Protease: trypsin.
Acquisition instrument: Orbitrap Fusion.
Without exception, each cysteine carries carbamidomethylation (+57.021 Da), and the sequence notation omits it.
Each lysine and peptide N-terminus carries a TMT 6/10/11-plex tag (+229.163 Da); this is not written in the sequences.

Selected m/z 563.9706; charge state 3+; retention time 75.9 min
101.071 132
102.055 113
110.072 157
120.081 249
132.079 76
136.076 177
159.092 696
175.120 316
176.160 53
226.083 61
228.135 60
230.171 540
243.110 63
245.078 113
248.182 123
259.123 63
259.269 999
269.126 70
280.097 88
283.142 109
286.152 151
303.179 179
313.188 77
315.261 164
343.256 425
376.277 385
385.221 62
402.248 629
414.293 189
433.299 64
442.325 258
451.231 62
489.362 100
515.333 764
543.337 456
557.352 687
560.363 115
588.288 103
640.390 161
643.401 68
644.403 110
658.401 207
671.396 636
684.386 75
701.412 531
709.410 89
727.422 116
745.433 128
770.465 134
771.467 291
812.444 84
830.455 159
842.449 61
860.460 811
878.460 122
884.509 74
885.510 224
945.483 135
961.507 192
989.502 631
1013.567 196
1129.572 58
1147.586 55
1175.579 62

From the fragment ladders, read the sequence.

A neutral mass of 1688.890 Da follows from the precursor at m/z 563.9706 with charge 3+.

y ladder from the C-terminus, baseline water + proton = 19.018:
y1 175.120: +156.102 = R
y2 303.179: +128.059 = Q
y3 402.248: +99.069 = V
y4 515.333: +113.085 = L/I
y5 701.412: +186.079 = W
y6 830.455: +129.043 = E
y7 945.483: +115.028 = D
MH+ minus the last y ion: 744.41 = a stretch of undetermined residues

We read the b series from the N-terminus, starting from a proton (1.007):
b1 343.256: +342.249 = L/I with the terminal +229.16
b2 442.325: +99.069 = V
b3 557.352: +115.027 = D
b4 658.401: +101.049 = T
b5 745.433: +87.032 = S
b6 860.460: +115.027 = D
b7 989.502: +129.042 = E
b8 1175.579: +186.077 = W

Peptide matched to the spectrum: IVDTSDEWIVQR, computed mass 1688.894 Da. The ladders do not distinguish L from I.

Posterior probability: 99%
Fragment matches:
860.46  b6
515.33  y4
159.09  imm W
557.35  b3
989.50  b7
402.25  y3
230.17  intact tag
701.41  y5
343.26  b1
175.12  y1
442.33  b2
658.40  b4
961.51  a7
303.18  y2
315.26  a1
640.39  b4-H2O
830.46  y6
286.15  y2-NH3
945.48  y7
101.07  imm Q
745.43  b5
727.42  b5-H2O
102.06  imm E
245.08  DE internal
812.44  y6-H2O
684.39  y5-NH3
385.22  y3-NH3
1175.58  b8
842.45  b6-H2O
228.14  VQ internal
1147.59  a8